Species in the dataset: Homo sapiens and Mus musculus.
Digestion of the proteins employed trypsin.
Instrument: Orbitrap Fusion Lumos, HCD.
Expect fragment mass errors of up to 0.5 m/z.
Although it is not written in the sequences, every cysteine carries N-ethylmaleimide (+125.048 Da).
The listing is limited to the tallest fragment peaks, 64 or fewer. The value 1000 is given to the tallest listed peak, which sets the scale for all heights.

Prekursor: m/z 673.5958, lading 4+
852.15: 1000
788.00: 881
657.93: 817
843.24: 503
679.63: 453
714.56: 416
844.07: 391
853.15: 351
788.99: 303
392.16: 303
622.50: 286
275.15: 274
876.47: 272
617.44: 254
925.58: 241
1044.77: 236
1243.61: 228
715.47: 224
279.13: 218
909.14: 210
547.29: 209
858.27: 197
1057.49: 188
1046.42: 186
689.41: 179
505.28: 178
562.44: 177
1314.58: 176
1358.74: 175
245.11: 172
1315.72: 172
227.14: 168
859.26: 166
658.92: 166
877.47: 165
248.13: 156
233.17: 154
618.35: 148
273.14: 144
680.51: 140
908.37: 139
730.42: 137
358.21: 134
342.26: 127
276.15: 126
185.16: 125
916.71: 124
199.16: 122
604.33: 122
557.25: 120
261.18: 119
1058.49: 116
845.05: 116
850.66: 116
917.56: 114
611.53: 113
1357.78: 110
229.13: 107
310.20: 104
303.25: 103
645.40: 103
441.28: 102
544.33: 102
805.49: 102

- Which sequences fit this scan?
  YDLLVSNAIQFLASVCERPHYK
Confidence: 0.99

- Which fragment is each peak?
  b2-H2O 261.18
b2 279.13
y2 310.20
b3 392.16
b4 505.28
y4 544.33
b5 604.33
y9^2 622.50
y10^2 657.93
b12^2 689.41
y11^2 714.56
y12^2 788.00
b7 805.49
y13^2 852.15
b8 876.47
b8 isotope 877.47
y14^2 908.37
y17^2 1044.77
y7 1057.49
y7 isotope 1058.49
y9 1243.61
y10 1314.58
y10 isotope 1315.72

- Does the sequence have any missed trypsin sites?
  Missed cleavages: none.

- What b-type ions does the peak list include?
  b2, b3, b4, b5, b7, b8 and b12.

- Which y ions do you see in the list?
  y2, y4, y7, y9, y10, y11, y12, y13, y14 and y17.